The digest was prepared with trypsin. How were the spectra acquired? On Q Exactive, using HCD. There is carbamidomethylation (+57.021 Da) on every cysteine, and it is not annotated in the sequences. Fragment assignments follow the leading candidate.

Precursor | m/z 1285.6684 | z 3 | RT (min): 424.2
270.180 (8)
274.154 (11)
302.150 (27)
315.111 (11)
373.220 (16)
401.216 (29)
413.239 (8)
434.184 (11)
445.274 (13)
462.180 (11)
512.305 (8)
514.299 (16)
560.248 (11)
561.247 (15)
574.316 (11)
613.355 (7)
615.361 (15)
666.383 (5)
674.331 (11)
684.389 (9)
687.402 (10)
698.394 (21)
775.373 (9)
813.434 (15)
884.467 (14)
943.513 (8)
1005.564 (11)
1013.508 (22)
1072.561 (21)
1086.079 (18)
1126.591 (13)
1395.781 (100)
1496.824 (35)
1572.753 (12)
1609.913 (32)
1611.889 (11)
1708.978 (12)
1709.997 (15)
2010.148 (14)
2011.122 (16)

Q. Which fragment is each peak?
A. 445.27 (y4) | 574.32 (y5) | 687.40 (y6) | 943.51 (y8) | 1072.56 (y9) | 1395.78 (y12) | 698.39 (y12^2) | 1496.82 (y13) | 1609.91 (y14) | 1708.98 (y15) | 1005.56 (y18^2) | 270.18 (b3) | 512.31 (b5) | 613.36 (b6) | 684.39 (b7) | 813.43 (b8) | 884.47 (b9) | 1013.51 (b10) | 1126.59 (b11) | 1572.75 (b15) | 666.38 (b7-H2O) | 302.15 (PGF internal) | 315.11 (CPG internal) | 401.22 (PGFV internal) | 413.24 (VALE internal) | 462.18 (CPGF internal) | 514.30 (PGFVL internal)

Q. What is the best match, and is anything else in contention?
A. VVALETAEAEITCNAICPGFVLTPLIEQQIENIAK
Certainty: confident
Also possible: none in contention

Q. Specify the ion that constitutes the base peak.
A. m/z 1395.781 is y12: the last 12 residues (PLIEQQIENIAK), charge 1+.

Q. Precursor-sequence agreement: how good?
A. -0.3 ppm, based on a calculated m/z of 1285.6688.